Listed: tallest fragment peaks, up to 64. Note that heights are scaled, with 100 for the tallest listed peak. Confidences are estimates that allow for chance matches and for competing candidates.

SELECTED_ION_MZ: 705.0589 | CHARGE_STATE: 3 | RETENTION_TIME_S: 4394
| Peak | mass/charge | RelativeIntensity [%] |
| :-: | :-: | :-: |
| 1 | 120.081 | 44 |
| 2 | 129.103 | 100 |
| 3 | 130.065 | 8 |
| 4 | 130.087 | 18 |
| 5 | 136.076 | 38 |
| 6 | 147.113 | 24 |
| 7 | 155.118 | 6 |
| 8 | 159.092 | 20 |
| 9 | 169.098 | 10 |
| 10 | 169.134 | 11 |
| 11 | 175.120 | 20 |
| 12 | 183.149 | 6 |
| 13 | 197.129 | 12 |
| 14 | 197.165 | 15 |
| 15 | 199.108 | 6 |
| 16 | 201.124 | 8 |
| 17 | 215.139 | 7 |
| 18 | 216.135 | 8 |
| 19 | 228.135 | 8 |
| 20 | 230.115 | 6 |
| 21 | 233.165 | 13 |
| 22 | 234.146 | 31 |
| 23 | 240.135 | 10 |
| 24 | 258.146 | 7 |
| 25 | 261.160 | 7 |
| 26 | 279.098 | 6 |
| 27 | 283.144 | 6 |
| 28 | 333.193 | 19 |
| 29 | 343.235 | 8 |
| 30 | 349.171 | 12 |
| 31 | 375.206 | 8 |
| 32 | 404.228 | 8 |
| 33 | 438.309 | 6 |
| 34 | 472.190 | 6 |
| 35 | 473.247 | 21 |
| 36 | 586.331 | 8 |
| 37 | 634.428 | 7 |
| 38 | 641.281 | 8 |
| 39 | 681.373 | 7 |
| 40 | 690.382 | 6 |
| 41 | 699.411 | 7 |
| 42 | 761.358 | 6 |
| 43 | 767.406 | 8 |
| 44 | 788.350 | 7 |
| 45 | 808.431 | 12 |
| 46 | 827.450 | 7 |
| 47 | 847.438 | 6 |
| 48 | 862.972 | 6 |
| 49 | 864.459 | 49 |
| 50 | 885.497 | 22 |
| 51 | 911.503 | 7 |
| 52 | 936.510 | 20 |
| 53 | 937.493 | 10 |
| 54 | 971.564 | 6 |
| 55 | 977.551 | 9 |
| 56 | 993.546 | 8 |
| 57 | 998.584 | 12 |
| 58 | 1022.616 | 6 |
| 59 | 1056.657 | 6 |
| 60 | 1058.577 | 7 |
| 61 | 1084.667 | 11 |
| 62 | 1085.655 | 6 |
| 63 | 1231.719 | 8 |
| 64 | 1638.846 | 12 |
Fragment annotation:
y1 +K 147.113
y2 +S 234.146
y3 +N[Deamidated] 349.171
y5 +YE 641.281
y6 +F 788.350
y14²⁺ 827.450
y15²⁺ +A 862.972
y16²⁺ +F 936.510
y1-H2O 129.103
y1-NH3 130.087
y2-H2O 216.135
imm. F 120.081
imm. Y 136.076
Putative IDs:
1. KIFATLTRPLALFYEN[Deamidated]SK	90%
Modifications: deamidation on N16 | Chemical formula: C100H157N23O27 | Calculated mass: 2112.1619 Da | Precursor mass error: -3.3 ppm | Backbone bonds with an ion: 8 of 17 | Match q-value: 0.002 | Protein: Telomere-associated protein RIF1 (RIF1, Q5UIP0) | Residues: 853-870 | Organism: Homo sapiens | Neutral mass: 2112.155 Da | Residues the ladder does not order: K1-I2, T5-L12, Y14-E15

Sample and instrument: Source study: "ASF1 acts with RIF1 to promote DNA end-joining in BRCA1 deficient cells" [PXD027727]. The sample analysed here came from Homo sapiens. Conditions of this sample: strain: HEK293T; material: cells; genotype: SFB tag knock-in at endogenous RIF1 N-terminus; treatment: bait: SFB-RIF1; extract: soluble fraction, tandem affinity purification. Digestion was done with trypsin. For these measurements the instrument was Q Exactive HF and fragmentation was done by HCD.